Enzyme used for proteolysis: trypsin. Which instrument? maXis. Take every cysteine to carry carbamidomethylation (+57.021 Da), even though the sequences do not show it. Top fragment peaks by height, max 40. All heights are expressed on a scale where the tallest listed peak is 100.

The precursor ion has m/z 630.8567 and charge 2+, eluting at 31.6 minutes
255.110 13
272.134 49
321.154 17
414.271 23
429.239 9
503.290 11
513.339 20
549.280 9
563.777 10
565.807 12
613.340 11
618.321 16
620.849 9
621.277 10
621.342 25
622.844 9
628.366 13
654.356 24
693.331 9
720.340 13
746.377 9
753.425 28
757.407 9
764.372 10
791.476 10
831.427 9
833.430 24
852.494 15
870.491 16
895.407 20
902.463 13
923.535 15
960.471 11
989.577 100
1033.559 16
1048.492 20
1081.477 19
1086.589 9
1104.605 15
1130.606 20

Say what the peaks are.
y7 = 791.476, y9 +PT = 989.577, y10 +D = 1104.605, b2 +RD = 272.134, b6 = 654.356, b7 +V = 753.425, b8 +V = 852.494, b9 +A = 923.535, b10 +Y = 1086.589, y2-NH3 = 321.154, b2-NH3 = 255.110

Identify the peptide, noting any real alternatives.
RDPTLAVVAYR
Conf.: very strong
Next best: nothing close

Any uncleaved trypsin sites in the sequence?
Yes, 1; the enzyme did not cut after R1.

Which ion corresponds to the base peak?
Identity of m/z 989.577: y9 - the last 9 residues (PTLAVVAYR), charge 1+.